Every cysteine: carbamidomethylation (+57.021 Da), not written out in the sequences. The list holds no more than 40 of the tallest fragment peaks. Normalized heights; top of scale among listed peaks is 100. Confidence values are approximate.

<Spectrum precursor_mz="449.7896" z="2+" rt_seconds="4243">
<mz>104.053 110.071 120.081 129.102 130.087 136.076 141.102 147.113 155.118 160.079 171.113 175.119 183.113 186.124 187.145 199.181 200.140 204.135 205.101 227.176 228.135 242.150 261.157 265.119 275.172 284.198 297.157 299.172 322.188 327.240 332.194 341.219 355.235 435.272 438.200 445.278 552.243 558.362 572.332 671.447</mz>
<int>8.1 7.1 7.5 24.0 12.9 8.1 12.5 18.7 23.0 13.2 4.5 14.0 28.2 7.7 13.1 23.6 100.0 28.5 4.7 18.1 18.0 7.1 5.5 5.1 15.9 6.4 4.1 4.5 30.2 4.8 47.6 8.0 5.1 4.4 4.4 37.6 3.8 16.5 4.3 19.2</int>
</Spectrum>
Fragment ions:
129.102 y1-H2O+
130.087 y1-NH3+
147.113 y1+
171.113 internal-IG
186.124 y2-H2O+
199.181 internal-IL-CO
200.140 a2+
204.135 y2+
227.176 internal-IL
228.135 b2+
242.150 internal-IGA
275.172 y3+
284.198 internal-IIG
299.172 internal-IGAG
332.194 y4+
341.219 b3+
355.235 internal-IIGA
445.278 y5+
558.362 y6+
671.447 y7+
What it could be: {"NILIIGAGK": "99%"}
Calculated mass: 897.5648 Da | Mass error: -0.1 ppm | Explained intensity: 67% | Backbone bonds with an ion: 7 of 8 | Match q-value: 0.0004 | Protein match: precorrin-2 dehydrogenase (HMPREF0397_2067, D5RFT2) | Position in protein: 19-27 | Order not fixed by the main ion series: N1-I2

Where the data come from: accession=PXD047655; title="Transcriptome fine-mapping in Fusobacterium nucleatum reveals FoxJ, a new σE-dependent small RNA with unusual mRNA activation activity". Sample organism: Fusobacterium nucleatum subsp. nucleatum ATCC 23726. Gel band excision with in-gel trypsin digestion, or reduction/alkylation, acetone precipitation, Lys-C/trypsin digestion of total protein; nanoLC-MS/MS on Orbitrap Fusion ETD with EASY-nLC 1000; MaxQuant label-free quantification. Conditions of this sample: strain: ATCC 23726; material: cells; genome: NZ_CP028109.1. Peptides were produced with trypsin as the protease. Which instrument and fragmentation? Orbitrap Fusion and HCD.